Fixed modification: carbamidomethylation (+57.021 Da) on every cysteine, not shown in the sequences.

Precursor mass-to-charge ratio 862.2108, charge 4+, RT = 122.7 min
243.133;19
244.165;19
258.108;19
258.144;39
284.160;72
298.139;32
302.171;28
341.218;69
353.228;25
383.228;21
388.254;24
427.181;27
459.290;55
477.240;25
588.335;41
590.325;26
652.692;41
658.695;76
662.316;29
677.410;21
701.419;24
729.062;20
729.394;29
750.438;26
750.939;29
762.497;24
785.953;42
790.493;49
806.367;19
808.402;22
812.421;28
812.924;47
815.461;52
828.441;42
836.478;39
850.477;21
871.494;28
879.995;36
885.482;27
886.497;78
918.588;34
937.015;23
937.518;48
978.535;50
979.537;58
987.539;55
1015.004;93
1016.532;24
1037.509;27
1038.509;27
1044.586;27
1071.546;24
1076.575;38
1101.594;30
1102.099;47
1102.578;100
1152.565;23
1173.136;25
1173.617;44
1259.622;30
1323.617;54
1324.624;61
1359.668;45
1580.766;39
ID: RPVPLNIKPIGEGQATSNTIDAASEANLEALQK
Confidence: near certain
Competing matches: none close
Modifications: none
Mass error: -2.1 ppm
Matched intensity: 52%
Cleavages seen: 20 of 32
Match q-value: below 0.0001
Taxon: Sparus aurata
Order not shown by the fragments: R1-V3, P4-N6, P9-Q14, S24-E25, L31-K33
Labelled peaks: [(243.13, "internal LE"), (258.11, "internal DAA"), (258.14, "y2-NH3"), (341.22, "internal LNI"), (353.23, "b3"), (388.25, "y3"), (459.29, "y4"), (588.34, "y5"), (658.70, "b19³⁺"), (677.41, "b6"), (701.42, "y6"), (750.44, "b14²⁺"), (750.94, "b14²⁺ isotope"), (762.50, "a7"), (785.95, "b15²⁺"), (790.49, "b7"), (815.46, "y7"), (836.48, "b16²⁺"), (880.00, "b17²⁺"), (886.50, "y8"), (918.59, "b8"), (937.02, "b18²⁺"), (937.52, "b18²⁺ isotope"), (978.54, "b19-H2O²⁺"), (987.54, "b19²⁺"), (1101.59, "b21²⁺"), (1102.10, "b21²⁺ isotope"), (1102.58, "y10"), (1173.62, "y11"), (1359.67, "y13")]

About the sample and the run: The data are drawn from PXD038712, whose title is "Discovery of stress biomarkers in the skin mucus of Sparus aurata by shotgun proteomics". Sampled organism(s): Sparus aurata. Gilthead seabream were exposed to mild and more intense levels of different stressors (overcrowding, repeated net-handling, hypoxia) in triplicate tanks, with four fish per tank sampled. Skin mucus proteomes were profiled by shotgun proteomics to find minimally invasive stress biomarkers and stress-related pathway changes. Digestion enzyme: trypsin. Data acquired on Q Exactive.